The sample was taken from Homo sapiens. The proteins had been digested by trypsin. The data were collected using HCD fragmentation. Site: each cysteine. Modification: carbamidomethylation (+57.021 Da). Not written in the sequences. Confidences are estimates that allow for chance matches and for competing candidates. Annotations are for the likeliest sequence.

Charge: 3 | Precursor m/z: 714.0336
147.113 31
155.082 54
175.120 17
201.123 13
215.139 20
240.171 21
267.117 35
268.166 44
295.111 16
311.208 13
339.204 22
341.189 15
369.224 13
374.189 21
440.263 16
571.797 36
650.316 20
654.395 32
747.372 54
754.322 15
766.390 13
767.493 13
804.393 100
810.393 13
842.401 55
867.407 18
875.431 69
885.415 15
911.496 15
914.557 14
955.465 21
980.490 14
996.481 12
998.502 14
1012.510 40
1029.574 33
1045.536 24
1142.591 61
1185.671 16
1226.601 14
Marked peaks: {"147.11": "y1+", "650.32": "y6+", "747.37": "y7+", "374.19": "y7++", "804.39": "y8+", "875.43": "y9+", "1045.54": "y11+", "1142.59": "y12+", "571.80": "y12++", "295.11": "b2+", "885.42": "b7+", "998.50": "b8+", "754.32": "b6-H2O+", "867.41": "b7-H2O+", "980.49": "b8-H2O+", "267.12": "a2+", "155.08": "int PG", "215.14": "int TL", "268.17": "int LPG", "339.20": "int PGLA"}
Putative peptide: MYFTQTLLPGLAGPSGEMVK
Confidence in the match: 90%
Mods: none; Elemental formula: C97H154N22O28S2; Calculated mass: 2139.0744 Da; Matched intensity: 63%; Taxon: Homo sapiens; Precursor neutral mass: 2139.079 Da; Order taken from the database: M1-Y2, F3-L7, G10-L11, S15-V19